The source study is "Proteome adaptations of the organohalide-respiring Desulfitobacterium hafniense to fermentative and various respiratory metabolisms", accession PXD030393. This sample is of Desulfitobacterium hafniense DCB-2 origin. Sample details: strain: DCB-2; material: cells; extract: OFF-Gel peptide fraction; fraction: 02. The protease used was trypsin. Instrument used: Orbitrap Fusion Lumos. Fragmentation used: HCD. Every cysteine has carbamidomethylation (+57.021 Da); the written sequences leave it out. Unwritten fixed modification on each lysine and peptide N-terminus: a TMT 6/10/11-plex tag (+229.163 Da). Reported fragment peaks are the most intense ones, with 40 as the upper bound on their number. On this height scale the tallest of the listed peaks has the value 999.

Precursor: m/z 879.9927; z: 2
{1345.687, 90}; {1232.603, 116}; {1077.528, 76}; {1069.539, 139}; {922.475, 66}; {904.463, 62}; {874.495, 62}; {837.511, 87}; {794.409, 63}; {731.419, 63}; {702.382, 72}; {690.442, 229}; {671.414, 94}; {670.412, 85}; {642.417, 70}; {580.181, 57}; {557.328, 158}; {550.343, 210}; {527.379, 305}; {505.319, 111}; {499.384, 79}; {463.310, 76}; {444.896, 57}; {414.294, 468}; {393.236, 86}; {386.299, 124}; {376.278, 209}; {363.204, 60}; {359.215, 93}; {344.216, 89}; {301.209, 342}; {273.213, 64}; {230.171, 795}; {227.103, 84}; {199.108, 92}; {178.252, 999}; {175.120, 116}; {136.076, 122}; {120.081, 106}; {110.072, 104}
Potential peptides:
1. ALLYFQEDSSK (prob. 99%)
Formula: C75[13C]8H129N15[15N]2O24
Monoisotopic mass: 1757.9605 Da
Precursor error: +5.9 ppm
Share of listed intensity explained: 59%
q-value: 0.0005
Protein's organism: Desulfitobacterium hafniense
Stretches of unproven order: E7-D8
Fragment ions:
{1345.687, 90} <y9>; {1232.603, 116} <y8>; {1077.528, 76} <n/a>; {1069.539, 139} <y7>; {922.475, 66} <y6>; {904.463, 62} <y6-H2O>; {874.495, 62} <n/a>; {837.511, 87} <b5>; {794.409, 63} <y5>; {731.419, 63} <n/a>; {702.382, 72} <n/a>; {690.442, 229} <b4>; {671.414, 94} <n/a>; {670.412, 85} <n/a>; {642.417, 70} <n/a>; {580.181, 57} <n/a>; {557.328, 158} <n/a>; {550.343, 210} <y3>; {527.379, 305} <b3>; {505.319, 111} <n/a>; {499.384, 79} <a3>; {463.310, 76} <y2>; {444.896, 57} <n/a>; {414.294, 468} <b2>; {393.236, 86} <n/a>; {386.299, 124} <a2>; {376.278, 209} <y1>; {363.204, 60} <n/a>; {359.215, 93} <n/a>; {344.216, 89} <n/a>; {301.209, 342} <b1>; {273.213, 64} <a1>; {230.171, 795} <cleaved tag>; {227.103, 84} <n/a>; {199.108, 92} <n/a>; {178.252, 999} <n/a>; {175.120, 116} <n/a>; {136.076, 122} <imm Y>; {120.081, 106} <imm F>; {110.072, 104} <n/a>